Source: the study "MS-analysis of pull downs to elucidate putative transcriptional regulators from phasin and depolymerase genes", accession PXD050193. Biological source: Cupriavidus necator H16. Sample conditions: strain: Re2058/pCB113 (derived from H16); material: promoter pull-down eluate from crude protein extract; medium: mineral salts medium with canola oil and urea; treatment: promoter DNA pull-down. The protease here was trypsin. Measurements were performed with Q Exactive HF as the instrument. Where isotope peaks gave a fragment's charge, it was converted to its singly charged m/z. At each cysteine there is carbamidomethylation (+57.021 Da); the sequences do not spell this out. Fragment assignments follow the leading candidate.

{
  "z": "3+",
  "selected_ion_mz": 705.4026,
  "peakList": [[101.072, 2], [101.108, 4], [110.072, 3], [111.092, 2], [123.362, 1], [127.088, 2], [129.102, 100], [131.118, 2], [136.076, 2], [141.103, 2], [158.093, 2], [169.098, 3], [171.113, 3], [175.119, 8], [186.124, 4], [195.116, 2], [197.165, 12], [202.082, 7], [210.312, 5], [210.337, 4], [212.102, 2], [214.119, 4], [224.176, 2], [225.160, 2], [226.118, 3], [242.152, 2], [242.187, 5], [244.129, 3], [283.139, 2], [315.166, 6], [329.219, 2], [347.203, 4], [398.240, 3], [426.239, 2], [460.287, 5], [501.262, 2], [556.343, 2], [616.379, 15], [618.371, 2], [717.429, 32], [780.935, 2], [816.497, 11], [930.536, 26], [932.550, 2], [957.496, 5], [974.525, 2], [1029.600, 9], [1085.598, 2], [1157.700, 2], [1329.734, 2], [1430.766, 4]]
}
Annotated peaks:
175.119	y1+
347.203	y3+
460.287	y4+
616.379	y6+
717.429	y7+
816.497	y8+
930.536	y9+
1029.600	y10+
1157.700	y11+
1329.734	y13+
242.187	b2+
329.219	b3+
556.343	b5+
957.496	b9+
1085.598	b10+
158.093	y1-NH3+
224.176	b2-H2O+
225.160	b2-NH3+
426.239	b4-NH3+
101.108	a1+
186.124	int VN-CO
202.082	int SN
214.119	int VN
242.152	int LQ
244.129	int DK
315.166	int ISN
101.072	immonium Q
Candidates, best first:
1. KISNLQTGDKVNVTGVLATR (99%)
PTMs: none
Formula: C90H160N28O30
Monoisotopic mass: 2113.1855 Da
Precursor mass error: +0.2 ppm
Intensity explained: 51%
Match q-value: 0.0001
Order not shown by the fragments: K1-I2, N4-L5, Q6-T7, G8-D9, G15-V16, A18-T19